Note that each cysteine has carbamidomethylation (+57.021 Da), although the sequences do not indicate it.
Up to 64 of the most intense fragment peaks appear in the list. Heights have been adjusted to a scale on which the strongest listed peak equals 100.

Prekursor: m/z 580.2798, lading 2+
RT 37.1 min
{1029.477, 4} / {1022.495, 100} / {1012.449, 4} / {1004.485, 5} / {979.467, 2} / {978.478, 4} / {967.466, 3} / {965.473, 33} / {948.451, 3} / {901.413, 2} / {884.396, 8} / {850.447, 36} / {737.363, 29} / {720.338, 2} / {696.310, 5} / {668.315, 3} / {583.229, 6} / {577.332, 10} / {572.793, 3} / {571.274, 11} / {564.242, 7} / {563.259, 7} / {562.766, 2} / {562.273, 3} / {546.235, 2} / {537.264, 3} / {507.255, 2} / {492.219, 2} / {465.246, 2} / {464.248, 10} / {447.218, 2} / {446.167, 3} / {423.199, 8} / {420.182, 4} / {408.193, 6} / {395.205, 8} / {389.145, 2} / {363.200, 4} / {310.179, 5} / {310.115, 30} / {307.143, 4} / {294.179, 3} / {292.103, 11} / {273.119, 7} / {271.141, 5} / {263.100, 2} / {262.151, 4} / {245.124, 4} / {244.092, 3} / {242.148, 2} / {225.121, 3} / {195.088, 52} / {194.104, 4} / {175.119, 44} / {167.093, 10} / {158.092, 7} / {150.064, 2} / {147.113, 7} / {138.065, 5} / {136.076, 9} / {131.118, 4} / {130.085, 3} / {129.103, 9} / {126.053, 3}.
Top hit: HGDICITTSR
Probability: 0.99
Mods: only the fixed ones
Mass error: -0.1 ppm
Cleavages seen: 9 of 9
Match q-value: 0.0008
Precursor neutral mass: 1158.545 Da
Residues whose order the peaks leave open: none
Peak labels: 1022.495 y9, 195.088 b2, 175.119 y1, 850.447 y7, 965.473 y8, 310.115 b3, 737.363 y6, 292.103 b3-H2O, 571.274 parent-H2O^2+, 167.093 a2, 577.332 y5, 464.248 y4, 423.199 b4, 395.205 a4, 158.092 y1-NH3, 583.229 b5, 696.310 b6, 1004.485 y9-H2O, 363.200 y3, 245.124 y2-NH3, 262.151 y2, 668.315 a6, 948.451 y8-NH3, 447.218 y4-NH3, 720.338 y6-NH3

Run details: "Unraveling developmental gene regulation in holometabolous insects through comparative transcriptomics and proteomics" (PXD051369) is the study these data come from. The biological source of the sample is Bombyx mori. Sample details: material: whole animal; time: egg, freshly laid (white); stage: egg. Enzymatic digestion was performed using trypsin. Instrument: Orbitrap Exploris 480; fragmentation: HCD.